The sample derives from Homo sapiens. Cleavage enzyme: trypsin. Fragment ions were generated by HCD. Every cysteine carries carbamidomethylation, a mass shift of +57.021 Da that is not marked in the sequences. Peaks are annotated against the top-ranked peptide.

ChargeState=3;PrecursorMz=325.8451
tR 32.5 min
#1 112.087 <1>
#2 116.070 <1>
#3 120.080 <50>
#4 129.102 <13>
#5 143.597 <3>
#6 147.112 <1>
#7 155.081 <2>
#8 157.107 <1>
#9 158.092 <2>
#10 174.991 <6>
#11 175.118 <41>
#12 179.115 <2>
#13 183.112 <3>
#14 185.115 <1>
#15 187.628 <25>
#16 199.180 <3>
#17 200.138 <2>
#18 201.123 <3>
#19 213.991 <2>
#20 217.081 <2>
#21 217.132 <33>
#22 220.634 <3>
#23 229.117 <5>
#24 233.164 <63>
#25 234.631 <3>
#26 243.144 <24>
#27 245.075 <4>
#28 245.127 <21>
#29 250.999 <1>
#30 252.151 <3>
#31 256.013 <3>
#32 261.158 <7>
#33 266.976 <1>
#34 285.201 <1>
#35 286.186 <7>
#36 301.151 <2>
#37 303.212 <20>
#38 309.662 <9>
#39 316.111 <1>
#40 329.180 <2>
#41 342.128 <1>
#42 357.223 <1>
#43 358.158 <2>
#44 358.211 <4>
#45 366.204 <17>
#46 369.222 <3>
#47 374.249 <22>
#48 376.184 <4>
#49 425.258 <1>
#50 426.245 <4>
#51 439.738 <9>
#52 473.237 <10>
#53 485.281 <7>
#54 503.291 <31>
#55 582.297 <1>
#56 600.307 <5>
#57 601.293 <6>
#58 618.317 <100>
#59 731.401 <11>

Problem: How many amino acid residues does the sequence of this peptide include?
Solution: Residue count: 8.

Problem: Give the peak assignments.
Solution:
m/z 175.118: y1 +R
m/z 303.212: y2 +K
m/z 374.249: y3 +A
m/z 187.628: y3++
m/z 503.291: y4 +E
m/z 252.151: y4++
m/z 618.317: y5 +D
m/z 309.662: y5++
m/z 731.401: y6 +I
m/z 366.204: y6++
m/z 439.738: y7++ +F
m/z 245.127: b2 +PF
m/z 358.211: b3 +I
m/z 473.237: b4 +D
m/z 157.107: y1-H2O
m/z 158.092: y1-NH3
m/z 285.201: y2-H2O
m/z 286.186: y2-NH3
m/z 143.597: y2-NH3++
m/z 357.223: y3-NH3
m/z 179.115: y3-NH3++
m/z 485.281: y4-H2O
m/z 243.144: y4-H2O++
m/z 600.307: y5-H2O
m/z 601.293: y5-NH3
m/z 301.151: y5-NH3++
m/z 217.132: a2
m/z 200.138: AK internal
m/z 201.123: ID-CO internal
m/z 217.081: DE-CO internal
m/z 229.117: ID internal
m/z 233.164: FI-CO internal
m/z 245.075: DE internal
m/z 261.158: FI internal
m/z 316.111: DEA internal
m/z 329.180: EAK internal
m/z 358.158: IDE internal
m/z 376.184: FID internal
m/z 112.087: imm. R-NH3
m/z 120.080: imm. F

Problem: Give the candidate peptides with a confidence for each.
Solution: PFIDEAKR (0.99)

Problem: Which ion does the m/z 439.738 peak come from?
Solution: m/z 439.738 is assigned as y7++, that is, the last 7 residues (FIDEAKR), charge 2+.

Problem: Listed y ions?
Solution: y1, y2, y3, y4, y5, y6 and y7.

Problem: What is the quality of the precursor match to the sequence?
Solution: The calculated m/z is 325.8468, so the error is -5.2 ppm.

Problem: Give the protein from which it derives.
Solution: Transcription factor SOX-1 (SOX1, O00570), residues 99 to 106; it is shared, with other genes numbering 3.